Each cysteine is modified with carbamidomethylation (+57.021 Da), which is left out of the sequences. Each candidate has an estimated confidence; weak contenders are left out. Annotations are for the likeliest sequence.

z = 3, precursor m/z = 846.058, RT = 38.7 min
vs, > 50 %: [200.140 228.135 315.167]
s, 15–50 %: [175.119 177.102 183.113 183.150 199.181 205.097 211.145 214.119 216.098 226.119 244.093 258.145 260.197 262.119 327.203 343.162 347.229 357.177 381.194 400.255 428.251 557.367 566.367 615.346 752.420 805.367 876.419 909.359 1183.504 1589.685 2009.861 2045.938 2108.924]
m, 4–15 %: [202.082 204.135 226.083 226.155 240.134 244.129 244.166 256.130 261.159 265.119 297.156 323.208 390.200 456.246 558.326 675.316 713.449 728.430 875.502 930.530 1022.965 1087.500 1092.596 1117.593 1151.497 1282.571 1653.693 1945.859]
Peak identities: {"b3": 315.167, "b4": 428.251, "b2-18": 183.113, "y13-64": 1589.685, "y16": 2009.861, "y17": 2108.924, "y2-18": 258.145, "a4": 400.255, "y7": 909.359, "y9": 1151.497, "y16-64": 1945.859, "y13": 1653.693, "y9-64": 1087.500, "b3-18": 297.156, "y3": 390.200}
Likeliest peptide: SINIVNEICDNINKENEM[+15.9949]NEK (0.90)
Modifications: oxidation on M18
Monoisotopic mass: 2535.1581 Da
Matched intensity: 24%
Bonds covered: 7 of 20
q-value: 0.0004
Protein match: Uncharacterized protein (PF3D7_0707200, C0H4L9)
Position in protein: 1902-1922
Measured neutral mass: 2535.152 Da
Residues the ladder does not order: S1-N3, N6-I8, C9-I12, N13-K14, E15-M18, N19-K21

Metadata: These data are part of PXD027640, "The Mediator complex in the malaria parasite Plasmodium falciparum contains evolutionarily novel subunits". Taxonomy: Plasmodium falciparum 3D7. The sample: strain: 3D7; genotype: PfMed31 HA-tagged; treatment: bait: PfMed31-HA. Digestion protease: trypsin. The data come from Q Exactive.